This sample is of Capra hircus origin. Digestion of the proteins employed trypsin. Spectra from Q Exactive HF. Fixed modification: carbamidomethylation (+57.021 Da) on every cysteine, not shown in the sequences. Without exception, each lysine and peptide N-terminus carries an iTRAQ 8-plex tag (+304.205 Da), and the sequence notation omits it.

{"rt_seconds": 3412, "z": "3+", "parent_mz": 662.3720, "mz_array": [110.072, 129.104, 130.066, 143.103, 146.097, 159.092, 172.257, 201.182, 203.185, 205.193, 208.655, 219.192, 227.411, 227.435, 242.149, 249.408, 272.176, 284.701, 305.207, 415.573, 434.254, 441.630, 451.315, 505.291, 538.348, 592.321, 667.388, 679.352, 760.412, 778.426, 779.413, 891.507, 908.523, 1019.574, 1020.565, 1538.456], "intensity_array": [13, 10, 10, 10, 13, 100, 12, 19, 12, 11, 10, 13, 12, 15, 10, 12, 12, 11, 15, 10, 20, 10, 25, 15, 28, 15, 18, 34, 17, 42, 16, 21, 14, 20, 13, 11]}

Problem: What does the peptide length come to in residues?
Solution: Its length is 12 residues.

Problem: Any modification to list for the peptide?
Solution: No, none to report.

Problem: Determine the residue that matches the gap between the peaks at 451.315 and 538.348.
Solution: The peaks are 87.033 apart, matching serine (S) with residue mass 87.032.

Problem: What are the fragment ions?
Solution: 159.092: W immonium | 778.426: b5 | 679.352: b4 | 538.348: y2 | 451.315: y1 | 891.507: b6 | 1019.574: b7 | 434.254: b1 | 667.388: y3 | 760.412: b5-18 | 505.291: b2 | 592.321: b3 | 242.149: internal LQ

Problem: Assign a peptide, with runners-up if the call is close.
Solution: {"EASSVLQWLESK": 0.99}

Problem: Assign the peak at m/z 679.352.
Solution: That's b4 at m/z 679.352, in other words the first 4 residues (EASS), charge 1+.